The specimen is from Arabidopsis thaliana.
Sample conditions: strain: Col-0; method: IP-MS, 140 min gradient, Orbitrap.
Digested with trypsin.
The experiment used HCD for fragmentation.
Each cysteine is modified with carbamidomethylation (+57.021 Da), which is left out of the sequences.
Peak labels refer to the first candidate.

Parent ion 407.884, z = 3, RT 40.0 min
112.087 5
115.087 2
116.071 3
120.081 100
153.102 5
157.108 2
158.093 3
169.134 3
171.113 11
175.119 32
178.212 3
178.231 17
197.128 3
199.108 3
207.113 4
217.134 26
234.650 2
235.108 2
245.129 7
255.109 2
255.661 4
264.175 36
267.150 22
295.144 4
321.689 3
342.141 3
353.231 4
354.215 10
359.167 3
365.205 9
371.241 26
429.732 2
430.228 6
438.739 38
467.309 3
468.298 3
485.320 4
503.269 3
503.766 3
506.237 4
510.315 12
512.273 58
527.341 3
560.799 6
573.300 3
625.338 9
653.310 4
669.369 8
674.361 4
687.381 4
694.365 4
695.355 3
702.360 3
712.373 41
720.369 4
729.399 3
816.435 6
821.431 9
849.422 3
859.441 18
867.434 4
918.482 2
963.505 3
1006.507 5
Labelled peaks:
- imm. R-NH3, 112.087
- imm. F, 120.081
- y1-H2O, 157.108
- y1-NH3, 158.093
- PV-CO internal, 169.134
- a2, 171.113
- y1, 175.119
- PV internal, 197.128
- b2, 199.108
- FS-CO internal, 207.113
- PF-CO internal, 217.134
- FS internal, 235.108
- PF internal, 245.129
- y4-NH3++, 255.661
- y4++, 264.175
- FF-CO internal, 267.150
- FF internal, 295.144
- y5++, 321.689
- y3-H2O, 353.231
- y3-NH3, 354.215
- SDR internal, 359.167
- y6++, 365.205
- y3, 371.241
- y7-H2O++, 429.732
- y7-NH3++, 430.228
- y7++, 438.739
- y8-H2O++, 503.269
- y8-H2O++ isotope, 503.766
- FSDR internal, 506.237
- y4-NH3, 510.315
- y8++, 512.273
- y4, 527.341
- y9++, 560.799
- y5-NH3, 625.338
- y6-NH3, 712.373
- y6, 729.399
- y7-NH3, 859.441
- y8-NH3, 1006.507
Match: TPFFSDRPVR - 0.99
Chemical formula: C56H84N16O15
Share of listed intensity explained: 83%
Neutral mass: 1220.630 Da
Stretches of unproven order: P8-V9